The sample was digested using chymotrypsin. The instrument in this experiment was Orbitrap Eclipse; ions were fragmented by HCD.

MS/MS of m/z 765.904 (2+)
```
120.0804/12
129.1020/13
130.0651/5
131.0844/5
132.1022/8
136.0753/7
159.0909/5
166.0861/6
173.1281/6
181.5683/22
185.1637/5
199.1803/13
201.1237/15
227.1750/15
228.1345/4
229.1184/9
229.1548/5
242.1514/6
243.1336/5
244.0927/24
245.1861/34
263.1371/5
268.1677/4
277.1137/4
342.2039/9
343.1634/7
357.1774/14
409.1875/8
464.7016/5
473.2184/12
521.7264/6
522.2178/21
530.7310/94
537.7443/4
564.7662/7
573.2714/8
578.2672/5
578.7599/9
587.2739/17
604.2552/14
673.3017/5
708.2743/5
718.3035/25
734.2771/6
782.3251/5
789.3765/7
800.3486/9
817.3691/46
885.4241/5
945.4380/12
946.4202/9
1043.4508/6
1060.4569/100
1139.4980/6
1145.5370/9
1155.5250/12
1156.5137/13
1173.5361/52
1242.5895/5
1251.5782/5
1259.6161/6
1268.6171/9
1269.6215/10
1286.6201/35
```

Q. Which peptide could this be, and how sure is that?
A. SGDKSENVQDLLLL, probability 99%

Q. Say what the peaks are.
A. 132.10 -> y1, 245.19 -> y2, 604.26 -> b6, 718.30 -> b7, 817.37 -> b8, 409.19 -> b8²⁺, 945.44 -> b9, 473.22 -> b9²⁺, 1060.46 -> b10, 530.73 -> b10²⁺, 1173.54 -> b11, 587.27 -> b11²⁺, 1286.62 -> b12, 227.18 -> y2-H2O, 800.35 -> b8-NH3, 464.70 -> b9-NH3²⁺, 521.73 -> b10-H2O²⁺, 522.22 -> b10-NH3²⁺, 1155.53 -> b11-H2O, 1156.51 -> b11-NH3, 578.27 -> b11-H2O²⁺, 578.76 -> b11-NH3²⁺, 1268.62 -> b12-H2O, 789.38 -> a8, 1145.54 -> a11, 201.12 -> DL-CO internal, 228.13 -> VQ internal, 229.12 -> DL internal, 244.09 -> EN internal, 342.20 -> DLL internal, 343.16 -> ENV internal, 357.18 -> QDL internal, 1269.62 -> b12-H2O 13C